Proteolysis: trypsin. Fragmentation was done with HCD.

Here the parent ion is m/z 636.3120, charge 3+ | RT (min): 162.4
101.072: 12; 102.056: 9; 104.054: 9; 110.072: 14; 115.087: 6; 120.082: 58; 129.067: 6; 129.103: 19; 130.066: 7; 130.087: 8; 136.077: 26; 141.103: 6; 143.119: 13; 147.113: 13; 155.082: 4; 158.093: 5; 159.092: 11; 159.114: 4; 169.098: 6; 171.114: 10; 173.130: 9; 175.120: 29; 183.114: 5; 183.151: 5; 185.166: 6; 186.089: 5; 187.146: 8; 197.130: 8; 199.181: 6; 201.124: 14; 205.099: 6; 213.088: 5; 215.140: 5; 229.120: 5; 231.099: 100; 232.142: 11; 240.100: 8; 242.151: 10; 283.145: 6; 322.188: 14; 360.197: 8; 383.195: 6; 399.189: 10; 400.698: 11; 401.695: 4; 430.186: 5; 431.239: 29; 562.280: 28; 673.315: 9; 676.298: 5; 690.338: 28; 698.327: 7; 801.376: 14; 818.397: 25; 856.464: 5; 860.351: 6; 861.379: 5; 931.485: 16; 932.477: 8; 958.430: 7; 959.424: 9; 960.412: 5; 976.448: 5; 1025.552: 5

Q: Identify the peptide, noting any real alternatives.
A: LGNEDFNSVIQQMAQGR - 0.99

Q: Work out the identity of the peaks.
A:
imm Q: 101.072
imm E: 102.056
imm M: 104.054
imm F: 120.082
a_2: 143.119
y_1-NH3: 158.093
b_2: 171.114
y_1: 175.120
QG internal: 186.089
y_2: 232.142
IQ internal: 242.151
y_3: 360.197
y_4: 431.239
y_5: 562.280
y_6-NH3: 673.315
b_6: 676.298
y_6: 690.338
y_7-NH3: 801.376
y_7: 818.397
b_8-NH3: 860.351
y_8: 931.485
b_9-H2O: 958.430
b_9-NH3: 959.424
b_9: 976.448

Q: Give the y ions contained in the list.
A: y1, y2, y3, y4, y5, y6, y7 and y8.